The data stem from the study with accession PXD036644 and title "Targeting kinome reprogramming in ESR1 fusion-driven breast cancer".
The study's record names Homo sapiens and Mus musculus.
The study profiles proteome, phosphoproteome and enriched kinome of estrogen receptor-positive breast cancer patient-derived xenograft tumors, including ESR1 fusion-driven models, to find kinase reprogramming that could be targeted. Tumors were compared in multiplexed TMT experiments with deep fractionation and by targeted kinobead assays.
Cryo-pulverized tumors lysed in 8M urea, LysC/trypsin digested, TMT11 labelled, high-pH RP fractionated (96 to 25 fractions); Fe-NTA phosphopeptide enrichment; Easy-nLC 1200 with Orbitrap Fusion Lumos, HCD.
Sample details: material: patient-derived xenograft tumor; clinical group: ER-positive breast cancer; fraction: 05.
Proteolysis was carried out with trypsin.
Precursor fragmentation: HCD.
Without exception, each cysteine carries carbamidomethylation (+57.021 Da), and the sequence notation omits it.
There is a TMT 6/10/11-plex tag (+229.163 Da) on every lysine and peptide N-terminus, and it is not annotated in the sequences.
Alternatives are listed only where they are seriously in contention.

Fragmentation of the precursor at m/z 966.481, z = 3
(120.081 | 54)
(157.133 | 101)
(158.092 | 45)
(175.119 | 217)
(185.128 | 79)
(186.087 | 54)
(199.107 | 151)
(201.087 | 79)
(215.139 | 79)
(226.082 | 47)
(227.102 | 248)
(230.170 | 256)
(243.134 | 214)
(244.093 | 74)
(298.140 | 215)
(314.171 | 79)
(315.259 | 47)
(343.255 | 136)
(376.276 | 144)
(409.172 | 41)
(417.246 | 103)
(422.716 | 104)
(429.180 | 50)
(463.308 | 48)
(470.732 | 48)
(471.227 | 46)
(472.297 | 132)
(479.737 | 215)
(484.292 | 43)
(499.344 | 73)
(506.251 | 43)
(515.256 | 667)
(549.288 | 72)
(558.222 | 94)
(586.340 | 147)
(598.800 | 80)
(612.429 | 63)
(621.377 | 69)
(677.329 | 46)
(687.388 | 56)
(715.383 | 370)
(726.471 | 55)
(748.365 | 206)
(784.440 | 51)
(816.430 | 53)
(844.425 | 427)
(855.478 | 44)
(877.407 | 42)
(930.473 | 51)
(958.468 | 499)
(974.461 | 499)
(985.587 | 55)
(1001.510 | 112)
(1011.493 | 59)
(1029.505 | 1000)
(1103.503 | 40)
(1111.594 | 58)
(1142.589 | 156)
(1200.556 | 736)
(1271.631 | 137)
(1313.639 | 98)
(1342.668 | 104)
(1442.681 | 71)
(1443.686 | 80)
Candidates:
#1 IENEENAIEAIELPEPEAMELER 0.99
Matched intensity: 78%
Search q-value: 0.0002
Measured neutral mass: 2896.421 Da
Residues whose order the peaks leave open: M19-E20, L21-E22
Interpreted peaks: int. AI-CO 157.133, y1-NH3 158.092, y1 175.119, int. AI 185.128, int. NA 186.087, int. PE-CO 199.107, int. EA 201.087, int. IE-CO 215.139, int. EN-H2O 226.082, int. PE 227.102, whole tag 230.170, int. IE 243.134, int. EN 244.093, int. PEA 298.140, int. AIE 314.171, a1 315.259, b1 343.255, y3 417.246, int. PEAM 429.180, b2 472.297, int. PEAME 558.222, b3 586.340, y5 677.329, a4 687.388, b4 715.383, y6 748.365, a5 816.430, b5 844.425, y7 877.407, a6 930.473, b6 958.468, y8 974.461, a7 1001.510, b7-H2O 1011.493, b7 1029.505, y9 1103.503, b8 1142.589, y10 1200.556, b9 1271.631, y11 1313.639, b10 1342.668, y12 1442.681, y12 13C 1443.686